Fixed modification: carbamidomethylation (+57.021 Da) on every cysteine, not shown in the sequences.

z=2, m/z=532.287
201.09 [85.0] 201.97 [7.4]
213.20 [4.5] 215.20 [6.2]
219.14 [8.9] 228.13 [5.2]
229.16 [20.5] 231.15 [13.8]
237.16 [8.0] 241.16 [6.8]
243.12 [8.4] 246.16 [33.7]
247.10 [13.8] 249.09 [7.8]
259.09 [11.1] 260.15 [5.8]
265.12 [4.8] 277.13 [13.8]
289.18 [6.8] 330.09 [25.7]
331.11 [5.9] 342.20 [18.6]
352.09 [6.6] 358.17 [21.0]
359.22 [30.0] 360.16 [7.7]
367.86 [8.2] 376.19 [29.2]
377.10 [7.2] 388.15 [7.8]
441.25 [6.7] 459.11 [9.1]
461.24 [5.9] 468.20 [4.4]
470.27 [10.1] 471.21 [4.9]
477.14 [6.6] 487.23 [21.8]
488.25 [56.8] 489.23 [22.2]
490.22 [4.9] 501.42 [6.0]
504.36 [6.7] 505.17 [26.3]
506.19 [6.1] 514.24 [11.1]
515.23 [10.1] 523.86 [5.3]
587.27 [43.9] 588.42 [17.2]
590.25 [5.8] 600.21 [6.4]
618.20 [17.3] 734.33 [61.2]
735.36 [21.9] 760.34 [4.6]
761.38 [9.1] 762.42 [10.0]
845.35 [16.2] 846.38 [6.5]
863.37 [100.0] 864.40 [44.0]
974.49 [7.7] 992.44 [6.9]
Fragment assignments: y(2) +VK = 246.16; y(3) +I = 359.22; y(4) +E = 488.25; y(5) +V = 587.27; y(6) +F = 734.33; y(6)^2 = 367.86; y(7) +E = 863.37; y(8) +E = 992.44; b(2) +AE = 201.09; b(3) +E = 330.09; b(4) +F = 477.14; y(2)-H2O = 228.13; y(2)-NH3 = 229.16; y(3)-NH3 = 342.20; y(4)-H2O = 470.27; y(8)-H2O = 974.49; b(4)-H2O = 459.11; y(3)+i = 360.16; y(4)+i = 489.23; y(5)+i = 588.42; y(6)+i = 735.36; y(7)+i = 864.40
Rank 1: AEEFVEIVK, probability 99%
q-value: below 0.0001
Source protein: N-acetyl-S-(2-succino)cysteine monooxygenase (scmK, P54950)
Protein's organism: Bacillus subtilis
Measured neutral mass: 1062.559 Da

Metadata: The sample was taken from Bacillus subtilis subsp. subtilis NCIB 3610 = ATCC 6051 = DSM 10. Proteolytic enzyme: trypsin. Peptide fragmentation: HCD. The fragment scans are low resolution (about ±0.5 m/z).